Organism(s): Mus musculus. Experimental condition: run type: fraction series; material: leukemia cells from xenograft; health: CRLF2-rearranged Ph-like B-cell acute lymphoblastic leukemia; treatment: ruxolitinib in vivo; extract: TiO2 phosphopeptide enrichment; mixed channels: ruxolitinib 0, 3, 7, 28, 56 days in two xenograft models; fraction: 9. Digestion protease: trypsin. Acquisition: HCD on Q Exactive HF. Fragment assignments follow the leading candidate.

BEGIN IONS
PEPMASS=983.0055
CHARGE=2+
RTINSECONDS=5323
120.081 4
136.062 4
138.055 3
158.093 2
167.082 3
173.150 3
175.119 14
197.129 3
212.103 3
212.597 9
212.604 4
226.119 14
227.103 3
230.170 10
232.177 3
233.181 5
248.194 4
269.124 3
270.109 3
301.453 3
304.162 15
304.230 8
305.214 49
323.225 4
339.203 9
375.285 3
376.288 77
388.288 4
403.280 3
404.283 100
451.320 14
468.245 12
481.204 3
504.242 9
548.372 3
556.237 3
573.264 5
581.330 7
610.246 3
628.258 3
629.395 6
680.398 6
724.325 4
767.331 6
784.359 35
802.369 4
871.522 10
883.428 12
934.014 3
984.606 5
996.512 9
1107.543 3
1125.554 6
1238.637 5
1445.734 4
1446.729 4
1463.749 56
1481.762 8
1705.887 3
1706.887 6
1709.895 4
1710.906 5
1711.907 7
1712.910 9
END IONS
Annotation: 158.093: y1-NH3; 175.119: y1; 197.129: internal VP; 212.103: internal PN; 226.119: internal PQ; 304.162: y2; 305.214: intact tag; 339.203: internal PQL; 376.288: a1; 404.283: b1; 468.245: internal PQLE; 504.242: y4; 573.264: y5-H3PO4; 581.330: internal PQLEI; 629.395: b3; 680.398: internal PQLEIV; 724.325: y12-NH3++; 784.359: y7-H3PO4; 871.522: b5; 883.428: y8-H3PO4; 934.014: prec-H3PO4++; 984.606: b6; 996.512: y9-H3PO4; 1125.554: y10-H3PO4; 1238.637: y11-H3PO4; 1463.749: y13-H3PO4
Match: (tmtpro)-VPQLEIVPNS(ph)AEER
Posterior probability: 99%
Calculated monoisotopic mass: 1963.9941 Da; Precursor mass error: +1.2 ppm; Explained intensity: 73%; Bonds covered: 7 of 13; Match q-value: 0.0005; Protein: Alpha-S1-casein (CSN1S1, P02662); Position in protein: 121-134; Species: Bos taurus; Stretches of unproven order: P2-Q3, L4-E5, V7-S10, A11-E12